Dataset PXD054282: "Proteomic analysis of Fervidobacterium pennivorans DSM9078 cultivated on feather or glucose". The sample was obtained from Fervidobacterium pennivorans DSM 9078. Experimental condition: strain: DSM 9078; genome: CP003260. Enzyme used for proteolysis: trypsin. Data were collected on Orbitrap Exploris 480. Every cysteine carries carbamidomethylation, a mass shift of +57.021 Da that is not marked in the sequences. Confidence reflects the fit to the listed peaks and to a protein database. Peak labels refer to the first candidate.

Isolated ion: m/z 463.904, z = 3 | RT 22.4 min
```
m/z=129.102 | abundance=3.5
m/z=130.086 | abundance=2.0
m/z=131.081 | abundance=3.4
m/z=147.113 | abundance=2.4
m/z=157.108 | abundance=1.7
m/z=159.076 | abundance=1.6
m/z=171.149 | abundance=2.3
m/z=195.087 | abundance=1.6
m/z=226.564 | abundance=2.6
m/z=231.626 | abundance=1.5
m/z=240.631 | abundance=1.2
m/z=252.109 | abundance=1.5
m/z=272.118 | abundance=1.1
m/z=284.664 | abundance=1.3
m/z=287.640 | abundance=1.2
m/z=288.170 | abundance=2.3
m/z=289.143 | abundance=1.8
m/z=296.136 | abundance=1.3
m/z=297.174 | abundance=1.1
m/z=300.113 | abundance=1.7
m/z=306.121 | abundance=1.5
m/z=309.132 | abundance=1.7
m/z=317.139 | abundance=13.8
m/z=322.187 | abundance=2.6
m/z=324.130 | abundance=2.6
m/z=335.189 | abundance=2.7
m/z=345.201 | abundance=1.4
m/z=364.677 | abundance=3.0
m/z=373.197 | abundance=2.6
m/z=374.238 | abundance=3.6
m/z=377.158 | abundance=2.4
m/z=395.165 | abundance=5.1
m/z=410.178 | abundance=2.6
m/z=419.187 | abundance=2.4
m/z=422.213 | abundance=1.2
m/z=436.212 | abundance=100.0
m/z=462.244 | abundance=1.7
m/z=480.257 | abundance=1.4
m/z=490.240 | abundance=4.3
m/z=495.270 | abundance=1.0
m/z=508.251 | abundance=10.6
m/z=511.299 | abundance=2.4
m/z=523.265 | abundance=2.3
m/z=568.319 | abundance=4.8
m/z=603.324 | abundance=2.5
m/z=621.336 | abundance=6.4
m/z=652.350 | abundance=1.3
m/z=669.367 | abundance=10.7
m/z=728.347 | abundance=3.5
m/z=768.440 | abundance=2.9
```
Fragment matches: y1+ = 147.113 | y3++ = 131.081 | b2+ = 159.076 | y1-H2O+ = 129.102 | y1-NH3+ = 130.086
Call: SADDITLRQEGGK, very likely
Elemental formula: C56H96N18O23
Matched intensity: 5%
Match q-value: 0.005
Protein match: Reverse gyrase (rgy, H9UDK4)
Measured neutral mass: 1388.690 Da
Order taken from the database: S1-A2, D3-E10
Apparently also in the isolation window: EGHAIIVTGHNLK [z=3] - b3+ = 324.130 | y3+ = 374.238 | b4+ = 395.165 | b5+ = 508.251 | y4+ = 511.299 | y5+ = 568.319 | b6+ = 621.336 | y6+ = 669.367 | y7+ = 768.440